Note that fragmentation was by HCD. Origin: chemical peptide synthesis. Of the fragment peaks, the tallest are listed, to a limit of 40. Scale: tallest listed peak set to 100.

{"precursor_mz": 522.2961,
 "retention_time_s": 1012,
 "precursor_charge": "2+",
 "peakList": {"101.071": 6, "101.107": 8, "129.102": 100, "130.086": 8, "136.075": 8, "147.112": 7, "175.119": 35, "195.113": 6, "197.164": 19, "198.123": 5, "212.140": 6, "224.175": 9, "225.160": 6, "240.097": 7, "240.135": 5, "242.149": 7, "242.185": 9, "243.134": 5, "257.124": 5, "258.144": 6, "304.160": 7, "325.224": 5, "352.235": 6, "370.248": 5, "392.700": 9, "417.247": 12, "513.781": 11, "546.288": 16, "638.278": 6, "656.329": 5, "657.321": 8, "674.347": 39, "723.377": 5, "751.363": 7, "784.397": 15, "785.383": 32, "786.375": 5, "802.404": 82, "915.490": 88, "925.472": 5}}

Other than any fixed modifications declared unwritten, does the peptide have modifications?
No, there is none to report.

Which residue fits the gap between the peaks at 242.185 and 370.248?
Delta = 128.063; match: glutamine (Q) (residue mass 128.059).

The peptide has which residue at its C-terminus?
Arginine, i.e. R.

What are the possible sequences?
KLQQELER (0.99)

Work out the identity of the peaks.
175.119: y1+, 304.160: y2+, 417.247: y3+, 546.288: y4+, 674.347: y5+, 802.404: y6+, 915.490: y7+, 242.185: b2+, 370.248: b3+, 656.329: y5-H2O+, 657.321: y5-NH3+, 784.397: y6-H2O+, 785.383: y6-NH3+, 392.700: y6-H2O++, 224.175: b2-H2O+, 225.160: b2-NH3+, 352.235: b3-H2O+, 101.107: a1+, 513.781: prec-NH3++, 242.149: int(LQ), 243.134: int(EL), 257.124: int(QQ), 101.071: immonium Q

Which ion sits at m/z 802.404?
That's y6+ at m/z 802.404, in other words the last 6 residues (QQELER), charge 1+.

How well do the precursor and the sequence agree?
Theoretical m/z 522.2958; mass error +0.5 ppm.

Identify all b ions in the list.
b2 and b3.